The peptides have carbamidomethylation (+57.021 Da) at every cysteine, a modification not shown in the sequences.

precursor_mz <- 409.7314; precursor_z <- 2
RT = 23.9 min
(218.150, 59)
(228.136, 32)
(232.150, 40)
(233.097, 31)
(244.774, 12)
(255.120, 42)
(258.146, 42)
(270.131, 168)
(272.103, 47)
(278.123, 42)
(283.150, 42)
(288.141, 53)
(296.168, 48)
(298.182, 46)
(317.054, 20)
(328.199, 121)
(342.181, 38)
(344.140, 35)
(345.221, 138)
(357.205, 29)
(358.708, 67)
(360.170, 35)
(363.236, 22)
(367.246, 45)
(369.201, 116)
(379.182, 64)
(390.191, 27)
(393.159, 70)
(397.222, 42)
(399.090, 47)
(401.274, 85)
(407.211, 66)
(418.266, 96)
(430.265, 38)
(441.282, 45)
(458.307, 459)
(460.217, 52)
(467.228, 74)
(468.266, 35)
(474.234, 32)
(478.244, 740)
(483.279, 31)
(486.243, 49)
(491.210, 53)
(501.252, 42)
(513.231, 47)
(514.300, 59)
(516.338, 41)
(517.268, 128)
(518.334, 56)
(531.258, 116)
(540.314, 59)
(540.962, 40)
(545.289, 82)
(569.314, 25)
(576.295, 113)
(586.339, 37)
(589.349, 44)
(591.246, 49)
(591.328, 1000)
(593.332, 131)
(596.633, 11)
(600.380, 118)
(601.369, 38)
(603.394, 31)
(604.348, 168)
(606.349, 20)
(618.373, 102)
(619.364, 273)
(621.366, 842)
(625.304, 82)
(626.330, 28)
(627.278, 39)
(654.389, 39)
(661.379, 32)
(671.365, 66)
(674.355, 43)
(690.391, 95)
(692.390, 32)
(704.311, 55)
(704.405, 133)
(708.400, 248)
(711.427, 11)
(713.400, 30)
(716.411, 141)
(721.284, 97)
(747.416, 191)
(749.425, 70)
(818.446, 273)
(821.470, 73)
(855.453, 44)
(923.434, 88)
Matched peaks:
- y3 +MTR, 407.211
- y4 +A, 478.244
- y5 +L, 591.328
- y5²⁺, 296.168
- y6 +V, 690.391
- y7 +G, 747.416
- b3 +AGV, 228.136
- b7-H2O, 626.330
Call: AGVLAMTR (98%)
Modifications: none | Matched intensity: 24% | Observed mass: 817.448 Da | Stretches of unproven order: M6-R8

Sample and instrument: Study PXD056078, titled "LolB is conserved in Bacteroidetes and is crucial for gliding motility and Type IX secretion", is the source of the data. Taxon: Flavobacterium johnsoniae. Protease for the digest: trypsin. Recorded on timsTOF Pro.